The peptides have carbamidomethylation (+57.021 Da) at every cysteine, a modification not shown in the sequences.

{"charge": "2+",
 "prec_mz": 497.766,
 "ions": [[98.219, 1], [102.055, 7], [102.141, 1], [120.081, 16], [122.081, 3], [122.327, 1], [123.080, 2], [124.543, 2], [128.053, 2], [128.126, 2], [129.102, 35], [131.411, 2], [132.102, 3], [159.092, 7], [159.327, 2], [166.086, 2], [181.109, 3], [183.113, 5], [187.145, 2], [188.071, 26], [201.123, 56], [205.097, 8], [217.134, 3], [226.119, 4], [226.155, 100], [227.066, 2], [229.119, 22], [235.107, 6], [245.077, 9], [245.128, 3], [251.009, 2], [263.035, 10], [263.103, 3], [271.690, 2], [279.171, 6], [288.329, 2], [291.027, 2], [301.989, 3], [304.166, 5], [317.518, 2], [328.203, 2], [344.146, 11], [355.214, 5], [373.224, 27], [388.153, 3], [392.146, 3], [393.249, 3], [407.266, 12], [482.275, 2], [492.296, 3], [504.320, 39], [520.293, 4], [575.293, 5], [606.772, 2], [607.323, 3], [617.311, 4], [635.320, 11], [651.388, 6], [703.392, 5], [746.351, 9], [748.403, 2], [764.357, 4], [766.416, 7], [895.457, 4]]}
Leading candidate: VEDFPKFL
Estimated confidence: 0.99
Intensity explained: 41% | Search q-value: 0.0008 | From protein: Elongation factor 1-alpha (eef-1A.1, P53013) | Order not shown by the fragments: none
Explained peaks:
102.055	immonium E
120.081	immonium F
132.102	y1
201.123	a2
229.119	b2
279.171	y2
344.146	b3
373.224	int. FPK
392.146	int. EDF
407.266	y3
504.320	y4
520.293	int. FPKF
651.388	y5
748.403	y6-H2O
766.416	y6
895.457	y7

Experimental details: Material from Caenorhabditis elegans was analysed. Recorded for this sample: strain: syp-4::ha(ie29); gfp::cosa-1(meIs8); genotype: HA-tagged SYP-4, GFP-tagged COSA-1; material: meiotic nuclei from germline; time: young adult (48 hours after L1); medium: peptone-enriched nematode growth medium with E. coli OP50; treatment: bait: anti-HA antibody (SYP-4::HA); extract: anti-HA immunoprecipitation, in-gel digestion. Digest: chymotrypsin.